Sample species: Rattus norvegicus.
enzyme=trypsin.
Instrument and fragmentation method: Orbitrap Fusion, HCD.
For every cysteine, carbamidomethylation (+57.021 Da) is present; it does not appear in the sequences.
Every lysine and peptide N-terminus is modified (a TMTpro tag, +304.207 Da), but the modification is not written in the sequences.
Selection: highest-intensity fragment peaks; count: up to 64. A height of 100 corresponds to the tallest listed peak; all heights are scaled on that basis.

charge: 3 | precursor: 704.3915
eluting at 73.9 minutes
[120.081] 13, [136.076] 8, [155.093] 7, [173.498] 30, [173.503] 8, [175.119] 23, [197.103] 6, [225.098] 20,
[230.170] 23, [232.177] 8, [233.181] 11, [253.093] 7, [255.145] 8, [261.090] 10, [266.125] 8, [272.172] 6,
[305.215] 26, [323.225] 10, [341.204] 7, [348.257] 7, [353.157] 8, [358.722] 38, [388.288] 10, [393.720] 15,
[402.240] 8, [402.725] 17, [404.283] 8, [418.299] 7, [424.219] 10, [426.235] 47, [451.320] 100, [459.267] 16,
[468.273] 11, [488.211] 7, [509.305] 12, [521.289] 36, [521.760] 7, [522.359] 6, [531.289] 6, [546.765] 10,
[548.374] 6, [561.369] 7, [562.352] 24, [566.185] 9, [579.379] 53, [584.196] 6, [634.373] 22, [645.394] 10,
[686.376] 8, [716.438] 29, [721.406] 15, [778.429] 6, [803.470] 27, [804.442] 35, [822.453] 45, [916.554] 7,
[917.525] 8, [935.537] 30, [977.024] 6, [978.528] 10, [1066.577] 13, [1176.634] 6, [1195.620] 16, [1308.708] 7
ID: TDLSTLMELSHQK (0.99)
Mods: only the fixed ones
Mass error: -3.0 ppm
Intensity explained: 59%
Bonds covered: 11 of 12
Protein: Rho family GTPase 1 (Rnd1, A0ABK0L6G2)
Organism: Rattus norvegicus
Measured neutral mass: 2110.153 Da
Order not fixed by the main ion series: T1-D2
Fragment ions: 451.320 -> y1; 579.379 -> y2; 716.438 -> y3; 358.722 -> y3^2+; 803.470 -> y4; 402.240 -> y4^2+; 916.554 -> y5; 1176.634 -> y7; 521.289 -> b2; 634.373 -> b3; 721.406 -> b4; 822.453 -> b5; 935.537 -> b6; 1066.577 -> b7; 1195.620 -> b8; 1308.708 -> b9; 561.369 -> y2-H2O; 562.352 -> y2-NH3; 804.442 -> b5-H2O; 917.525 -> b6-H2O; 197.103 -> int(SH-CO); 225.098 -> int(SH); 261.090 -> int(ME); 266.125 -> int(HQ); 353.157 -> int(SHQ); 305.215 -> tag ion